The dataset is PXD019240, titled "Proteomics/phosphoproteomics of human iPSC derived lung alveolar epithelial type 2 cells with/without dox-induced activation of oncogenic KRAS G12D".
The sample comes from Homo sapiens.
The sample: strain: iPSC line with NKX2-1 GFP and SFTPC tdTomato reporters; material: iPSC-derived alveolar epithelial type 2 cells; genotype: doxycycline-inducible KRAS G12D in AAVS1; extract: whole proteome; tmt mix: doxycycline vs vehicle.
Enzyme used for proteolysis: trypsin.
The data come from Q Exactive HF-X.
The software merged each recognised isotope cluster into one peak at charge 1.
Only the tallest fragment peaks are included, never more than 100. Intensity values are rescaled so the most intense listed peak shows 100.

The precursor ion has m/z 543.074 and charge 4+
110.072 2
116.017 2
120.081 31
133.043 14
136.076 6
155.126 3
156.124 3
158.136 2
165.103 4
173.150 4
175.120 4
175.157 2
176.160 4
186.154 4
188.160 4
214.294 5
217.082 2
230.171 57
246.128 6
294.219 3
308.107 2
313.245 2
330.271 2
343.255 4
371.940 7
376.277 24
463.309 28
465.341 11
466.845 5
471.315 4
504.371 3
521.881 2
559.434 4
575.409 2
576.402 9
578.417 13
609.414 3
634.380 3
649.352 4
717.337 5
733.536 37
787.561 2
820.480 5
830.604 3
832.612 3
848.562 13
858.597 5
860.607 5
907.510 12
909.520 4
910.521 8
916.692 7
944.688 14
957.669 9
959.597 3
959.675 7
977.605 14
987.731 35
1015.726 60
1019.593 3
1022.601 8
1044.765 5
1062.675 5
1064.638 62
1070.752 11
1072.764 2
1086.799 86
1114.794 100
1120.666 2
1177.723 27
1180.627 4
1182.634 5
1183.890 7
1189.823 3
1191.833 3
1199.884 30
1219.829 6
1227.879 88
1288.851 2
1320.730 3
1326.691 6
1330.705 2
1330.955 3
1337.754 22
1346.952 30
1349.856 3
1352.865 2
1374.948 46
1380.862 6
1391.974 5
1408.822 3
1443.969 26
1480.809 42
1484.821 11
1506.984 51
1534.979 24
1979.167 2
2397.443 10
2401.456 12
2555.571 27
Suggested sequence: [TMT6plex]-IQYAK[TMT6plex]TDSDIISK[TMT6plex]
Certainty: 0.90
Also possible: n/a
Modifications: a TMT 6/10/11-plex tag on the N-terminus, a TMT 6/10/11-plex tag on K5 and a TMT 6/10/11-plex tag on K13 | Share of listed intensity explained: 13% | Protein match: U2 small nuclear ribonucleoprotein B'' (SNRPB2, P08579) | Protein's organism: Homo sapiens | Precursor neutral mass: 2168.267 Da | Order taken from the database: A4-K5, T6-D9
What each peak is:
tag ion	230.171
b9	1480.809
y2	463.309
y1	376.277
Imm-Y	136.076
b5	1062.675
b2	471.315
b1	343.255
b3	634.380